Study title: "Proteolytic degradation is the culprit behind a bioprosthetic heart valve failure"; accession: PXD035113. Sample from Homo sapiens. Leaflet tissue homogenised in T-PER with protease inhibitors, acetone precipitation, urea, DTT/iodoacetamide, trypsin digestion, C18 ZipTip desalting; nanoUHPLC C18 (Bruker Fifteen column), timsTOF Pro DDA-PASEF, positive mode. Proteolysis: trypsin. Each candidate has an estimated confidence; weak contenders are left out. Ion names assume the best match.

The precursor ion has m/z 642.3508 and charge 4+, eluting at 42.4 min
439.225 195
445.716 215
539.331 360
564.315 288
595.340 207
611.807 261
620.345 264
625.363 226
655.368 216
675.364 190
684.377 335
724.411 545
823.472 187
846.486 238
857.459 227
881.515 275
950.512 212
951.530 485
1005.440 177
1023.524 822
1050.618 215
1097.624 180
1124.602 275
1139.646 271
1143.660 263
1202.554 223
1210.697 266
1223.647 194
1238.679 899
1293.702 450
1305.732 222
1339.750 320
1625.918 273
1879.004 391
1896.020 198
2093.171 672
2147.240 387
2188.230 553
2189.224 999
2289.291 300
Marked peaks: 539.33 -> y5 | 724.41 -> y7 | 823.47 -> y8 | 951.53 -> y10 | 1050.62 -> y11 | 1625.92 -> y15 | 1896.02 -> y18 | 2189.22 -> y21 | 1879.00 -> y18-NH3 | 564.32 -> PPVQAA internal
First choice: EFTPPVQAAYQK[+57.0215]VVAGVANALAHK (20%); [+57.0215]-EFTPPVQAAYQKVVAGVANALAHK (10%); E[+57.0215]FTPPVQAAYQKVVAGVANALAHK (5%); another sequence or form (65%)
The doubt is over which residue is modified.
Neutral mass: 2565.374 Da